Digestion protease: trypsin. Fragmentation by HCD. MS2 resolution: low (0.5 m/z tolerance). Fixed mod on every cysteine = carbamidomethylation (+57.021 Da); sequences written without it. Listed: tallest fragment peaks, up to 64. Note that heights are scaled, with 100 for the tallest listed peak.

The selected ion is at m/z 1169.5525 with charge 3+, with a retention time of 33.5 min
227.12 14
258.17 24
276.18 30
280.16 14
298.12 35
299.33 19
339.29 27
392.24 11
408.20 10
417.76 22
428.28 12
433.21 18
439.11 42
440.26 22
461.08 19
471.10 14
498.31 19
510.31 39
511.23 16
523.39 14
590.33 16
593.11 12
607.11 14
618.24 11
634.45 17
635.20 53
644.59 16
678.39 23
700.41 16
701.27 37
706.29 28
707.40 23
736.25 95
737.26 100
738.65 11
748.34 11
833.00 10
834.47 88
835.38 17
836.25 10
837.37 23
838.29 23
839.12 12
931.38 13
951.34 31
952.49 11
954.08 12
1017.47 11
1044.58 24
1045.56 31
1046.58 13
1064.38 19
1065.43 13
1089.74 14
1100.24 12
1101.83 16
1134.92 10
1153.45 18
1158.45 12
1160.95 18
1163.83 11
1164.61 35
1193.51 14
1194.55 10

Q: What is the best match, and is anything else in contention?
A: KLGGAAHAQPIKLDYCSNCNDELNTPEAYEK (99%)

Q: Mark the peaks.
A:
258.17,y2-H2O
276.18,y2
417.76,b9 2+
439.11,y3
498.31,b6
510.31,y4
511.23,y4 isotope
618.24,b7-NH3
635.20,b7
678.39,a8
701.27,b14 2+
706.29,b8
736.25,y6
834.47,b9
835.38,b9 isotope
837.37,y7
931.38,b10
951.34,y8
952.49,y8 isotope
954.08,b18-H2O 2+
1044.58,b11
1064.38,y9
1065.43,y9 isotope
1100.24,b20 2+
1163.83,prec-H2O 3+
1193.51,y10
1194.55,y10 isotope

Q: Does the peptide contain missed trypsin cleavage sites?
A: 2, namely after K1 and K12.